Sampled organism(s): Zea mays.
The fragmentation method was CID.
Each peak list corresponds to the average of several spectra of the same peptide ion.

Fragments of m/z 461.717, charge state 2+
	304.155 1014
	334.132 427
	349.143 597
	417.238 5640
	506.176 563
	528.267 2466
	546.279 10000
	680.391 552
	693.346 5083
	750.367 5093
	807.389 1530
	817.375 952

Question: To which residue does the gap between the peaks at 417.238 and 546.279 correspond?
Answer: Gap: 129.041 | Match: glutamate (E) | Residue mass: 129.043

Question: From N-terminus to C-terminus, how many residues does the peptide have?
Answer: Residues: 8.

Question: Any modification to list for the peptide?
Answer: Nope.

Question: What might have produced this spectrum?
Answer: DGGFEIER, probability 0.99

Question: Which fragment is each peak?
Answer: {"y2": 304.155, "y3": 417.238, "y4": 546.279, "y5": 693.346, "y6": 750.367, "y7": 807.389, "b5": 506.176, "y4-H2O": 528.267, "internal GFE": 334.132}